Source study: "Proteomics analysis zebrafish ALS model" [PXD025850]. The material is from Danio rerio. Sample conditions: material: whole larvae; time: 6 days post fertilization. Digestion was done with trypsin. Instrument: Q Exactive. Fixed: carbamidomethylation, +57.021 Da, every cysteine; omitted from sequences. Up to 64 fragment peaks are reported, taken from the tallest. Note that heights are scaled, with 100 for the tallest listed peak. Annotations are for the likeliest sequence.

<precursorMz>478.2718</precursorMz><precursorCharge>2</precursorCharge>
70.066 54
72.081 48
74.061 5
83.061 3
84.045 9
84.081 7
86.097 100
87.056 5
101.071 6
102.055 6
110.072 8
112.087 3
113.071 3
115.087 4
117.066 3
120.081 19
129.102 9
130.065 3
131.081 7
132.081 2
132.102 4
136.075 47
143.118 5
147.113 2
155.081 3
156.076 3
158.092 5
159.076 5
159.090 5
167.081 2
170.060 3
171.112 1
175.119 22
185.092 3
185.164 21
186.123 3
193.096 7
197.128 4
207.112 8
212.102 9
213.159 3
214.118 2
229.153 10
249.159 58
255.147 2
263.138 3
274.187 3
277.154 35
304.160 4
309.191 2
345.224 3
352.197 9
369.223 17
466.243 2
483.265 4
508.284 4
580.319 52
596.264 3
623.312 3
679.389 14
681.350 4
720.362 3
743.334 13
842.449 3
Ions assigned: 175.119 (y1 +R); 369.223 (y3 +PP); 483.265 (y4 +N); 580.319 (y5 +P); 679.389 (y6 +V); 842.449 (y7 +Y); 277.154 (b2 +LY); 158.092 (y1-NH3); 255.147 (y2-NH3); 352.197 (y3-NH3); 466.243 (y4-NH3); 249.159 (a2); 197.128 (int. VP); 212.102 (int. PN); 263.138 (int. YV); 70.066 (imm P); 72.081 (imm V); 86.097 (imm L/I); 87.056 (imm N); 112.087 (imm R-NH3); 136.075 (imm Y)
Potential peptides:
* LYVPNPPR (99%)
Elemental formula: C45H70N12O11 | Theoretical neutral mass: 954.5287 Da | Explained intensity: 69% | Bond coverage: 6 of 7 | From protein: Titin isoform X1 (ttn.1, A0AC58GHJ4) | Location: 8355-8362 | Measured neutral mass: 954.529 Da | Stretches of unproven order: none